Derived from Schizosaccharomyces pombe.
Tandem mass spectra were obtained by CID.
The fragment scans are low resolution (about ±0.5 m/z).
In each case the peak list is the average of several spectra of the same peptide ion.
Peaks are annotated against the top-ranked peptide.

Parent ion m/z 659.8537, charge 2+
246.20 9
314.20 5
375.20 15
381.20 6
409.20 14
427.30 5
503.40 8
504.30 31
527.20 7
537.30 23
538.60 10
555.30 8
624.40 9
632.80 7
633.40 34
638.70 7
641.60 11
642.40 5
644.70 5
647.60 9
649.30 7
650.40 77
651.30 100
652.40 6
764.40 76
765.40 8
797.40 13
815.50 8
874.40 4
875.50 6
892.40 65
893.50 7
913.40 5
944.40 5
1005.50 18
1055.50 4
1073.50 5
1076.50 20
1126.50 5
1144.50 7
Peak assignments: y2+ at 246.20, y3+ at 375.20, y4+ at 504.30, y5+ at 651.30, y6+ at 764.40, y7+ at 892.40, y8+ at 1005.50, y8++ at 503.40, y9+ at 1076.50, y9++ at 538.60, b3+ at 314.20, b4+ at 427.30, b5+ at 555.30, b7+ at 815.50, b8+ at 944.40, b9+ at 1073.50, b10+ at 1144.50, y7-H2O+ at 874.40, y7-NH3+ at 875.50, b4-H2O+ at 409.20, b5-H2O+ at 537.30, b7-H2O+ at 797.40, b9-H2O+ at 1055.50, b10-H2O+ at 1126.50, y5+ 13C at 652.40, y6+ 13C at 765.40, y7+ 13C at 893.50
Top candidate: ELALQIFEEAR
Posterior probability: 0.99
Modifications: none
Matched intensity: 72%
Taxon: Schizosaccharomyces pombe
Order not fixed by the main ion series: E1-L2